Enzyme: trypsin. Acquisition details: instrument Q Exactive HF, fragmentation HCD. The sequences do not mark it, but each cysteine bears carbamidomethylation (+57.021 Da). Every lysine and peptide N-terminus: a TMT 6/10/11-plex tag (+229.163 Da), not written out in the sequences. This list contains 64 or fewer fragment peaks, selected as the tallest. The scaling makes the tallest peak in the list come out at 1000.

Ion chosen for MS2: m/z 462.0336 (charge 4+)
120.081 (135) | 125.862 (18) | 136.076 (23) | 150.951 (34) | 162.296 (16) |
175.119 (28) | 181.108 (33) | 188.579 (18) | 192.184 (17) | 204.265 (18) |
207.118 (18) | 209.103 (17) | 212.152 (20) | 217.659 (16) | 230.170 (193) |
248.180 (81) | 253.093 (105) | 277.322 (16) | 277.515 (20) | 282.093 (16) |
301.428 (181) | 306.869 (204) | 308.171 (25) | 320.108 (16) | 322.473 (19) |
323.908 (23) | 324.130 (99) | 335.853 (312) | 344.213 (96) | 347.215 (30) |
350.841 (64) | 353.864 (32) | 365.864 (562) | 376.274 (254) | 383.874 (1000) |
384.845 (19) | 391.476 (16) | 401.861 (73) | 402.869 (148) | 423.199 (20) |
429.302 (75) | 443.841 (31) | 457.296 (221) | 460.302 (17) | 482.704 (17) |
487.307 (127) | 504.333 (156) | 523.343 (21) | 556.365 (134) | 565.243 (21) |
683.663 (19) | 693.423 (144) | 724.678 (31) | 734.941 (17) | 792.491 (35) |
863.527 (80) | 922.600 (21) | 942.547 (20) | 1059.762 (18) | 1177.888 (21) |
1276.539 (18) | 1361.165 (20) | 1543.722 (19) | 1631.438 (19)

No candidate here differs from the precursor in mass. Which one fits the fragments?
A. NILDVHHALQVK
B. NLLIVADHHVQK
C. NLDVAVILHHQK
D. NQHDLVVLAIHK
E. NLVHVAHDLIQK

Choice E, NLVHVAHDLIQK. How many b and y ions match? 3 for A, 4 for B, 4 for C, 2 for D and 9 for E.

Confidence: 99%
Peak identities: 230.17 whole tag | 308.17 int(HVA) | 324.13 int(AHD) | 344.21 b1 | 347.22 b4++ | 376.27 y1 | 423.20 int(VAHD) | 429.30 a2 | 457.30 b2 | 487.31 y2-NH3 | 504.33 y2 | 556.37 b3 | 693.42 b4 | 792.49 b5 | 863.53 b6